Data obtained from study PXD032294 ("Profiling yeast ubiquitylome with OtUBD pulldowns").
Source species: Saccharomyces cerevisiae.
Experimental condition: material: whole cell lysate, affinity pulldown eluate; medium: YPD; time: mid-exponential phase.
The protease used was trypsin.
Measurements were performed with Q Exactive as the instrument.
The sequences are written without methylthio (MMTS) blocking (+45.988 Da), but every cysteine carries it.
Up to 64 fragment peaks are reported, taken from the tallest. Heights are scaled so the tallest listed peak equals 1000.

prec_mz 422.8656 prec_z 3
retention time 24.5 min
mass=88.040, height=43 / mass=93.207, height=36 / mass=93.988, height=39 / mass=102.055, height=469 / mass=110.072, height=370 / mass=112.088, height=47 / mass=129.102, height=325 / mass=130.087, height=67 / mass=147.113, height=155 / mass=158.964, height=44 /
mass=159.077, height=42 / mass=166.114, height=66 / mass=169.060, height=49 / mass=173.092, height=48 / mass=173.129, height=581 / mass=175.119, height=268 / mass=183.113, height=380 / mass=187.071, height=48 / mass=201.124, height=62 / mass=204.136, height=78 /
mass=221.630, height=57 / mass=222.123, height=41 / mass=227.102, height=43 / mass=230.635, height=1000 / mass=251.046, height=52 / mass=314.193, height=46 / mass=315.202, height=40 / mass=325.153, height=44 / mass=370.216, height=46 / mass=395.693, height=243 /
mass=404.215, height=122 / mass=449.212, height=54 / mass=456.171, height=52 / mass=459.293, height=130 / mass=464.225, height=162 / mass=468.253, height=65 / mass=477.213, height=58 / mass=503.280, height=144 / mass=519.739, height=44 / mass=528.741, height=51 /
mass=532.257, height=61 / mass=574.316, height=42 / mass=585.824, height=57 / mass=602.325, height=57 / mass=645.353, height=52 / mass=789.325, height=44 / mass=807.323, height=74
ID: [Gln->pyro-Glu]-QVEHTNDERR
Reliability: 99%
PTMs: cyclisation to pyroglutamate on the N-terminus | Monoisotopic mass: 1265.5749 Da | Precursor error: +0.1 ppm | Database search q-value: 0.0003 | Neutral mass: 1265.575 Da
Fragment assignments: imm D at 88.04; imm E at 102.06; imm H at 110.07; imm R-NH3 at 112.09; y2^2+ at 166.11; y1 at 175.12; a2 at 183.11; y3-H2O^2+ at 221.63; y3-NH3^2+ at 222.12; y3^2+ at 230.64; y2-NH3 at 314.19; y6^2+ at 395.69; a4 at 449.21; y7^2+ at 464.23; b4 at 477.21; y8-H2O^2+ at 519.74; y8^2+ at 528.74; b7-H2O at 789.33; b7 at 807.32